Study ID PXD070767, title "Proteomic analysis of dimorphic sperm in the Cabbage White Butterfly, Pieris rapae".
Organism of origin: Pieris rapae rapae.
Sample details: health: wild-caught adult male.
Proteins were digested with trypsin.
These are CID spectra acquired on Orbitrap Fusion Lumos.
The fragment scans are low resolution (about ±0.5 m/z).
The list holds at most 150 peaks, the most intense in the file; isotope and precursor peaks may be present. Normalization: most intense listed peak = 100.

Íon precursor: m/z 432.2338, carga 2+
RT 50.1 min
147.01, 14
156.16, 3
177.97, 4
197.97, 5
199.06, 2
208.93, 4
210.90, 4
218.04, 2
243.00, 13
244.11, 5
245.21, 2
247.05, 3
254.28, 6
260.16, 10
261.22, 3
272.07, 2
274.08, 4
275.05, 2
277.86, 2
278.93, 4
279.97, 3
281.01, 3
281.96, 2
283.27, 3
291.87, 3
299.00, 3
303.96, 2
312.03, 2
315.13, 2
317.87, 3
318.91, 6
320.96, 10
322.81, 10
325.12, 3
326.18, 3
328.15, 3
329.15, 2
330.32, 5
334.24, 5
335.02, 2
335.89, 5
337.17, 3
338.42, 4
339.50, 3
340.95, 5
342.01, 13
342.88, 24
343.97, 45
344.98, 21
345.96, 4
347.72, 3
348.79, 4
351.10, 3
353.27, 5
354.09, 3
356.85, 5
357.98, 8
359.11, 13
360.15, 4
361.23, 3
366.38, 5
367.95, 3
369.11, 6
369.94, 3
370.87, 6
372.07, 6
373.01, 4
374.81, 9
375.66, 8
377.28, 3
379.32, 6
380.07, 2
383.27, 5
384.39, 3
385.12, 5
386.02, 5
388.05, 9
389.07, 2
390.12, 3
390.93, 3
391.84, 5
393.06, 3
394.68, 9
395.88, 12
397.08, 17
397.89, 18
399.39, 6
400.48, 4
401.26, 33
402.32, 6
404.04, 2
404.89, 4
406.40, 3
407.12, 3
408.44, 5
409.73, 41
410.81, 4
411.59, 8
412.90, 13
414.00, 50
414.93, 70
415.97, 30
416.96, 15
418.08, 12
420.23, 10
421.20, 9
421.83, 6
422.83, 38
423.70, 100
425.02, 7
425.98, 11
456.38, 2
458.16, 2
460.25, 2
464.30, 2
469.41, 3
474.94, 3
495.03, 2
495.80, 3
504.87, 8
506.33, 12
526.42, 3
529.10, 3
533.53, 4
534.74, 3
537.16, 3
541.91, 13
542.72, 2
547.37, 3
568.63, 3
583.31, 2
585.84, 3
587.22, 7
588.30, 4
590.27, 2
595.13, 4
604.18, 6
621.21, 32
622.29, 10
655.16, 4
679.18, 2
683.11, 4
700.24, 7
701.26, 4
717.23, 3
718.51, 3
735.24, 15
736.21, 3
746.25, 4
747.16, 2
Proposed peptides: {"[+57.0215]-ANDFVLK": 0.65, "none of these": 0.35}
Neutral mass: 862.453 Da
Fragment annotation: y1+ 147.01, b2+ 243.00, y2+ 260.16, b3-NH3+ 340.95, b3+ 357.98, y3+ 359.11, y3+ 13C 360.15, precursor-H2O++ 422.83, y4+ 506.33, y5+ 621.21, y5+ 13C 622.29, b6-NH3+ 700.24, b6-NH3+ 13C 701.26, y6+ 735.24, y6+ 13C 736.21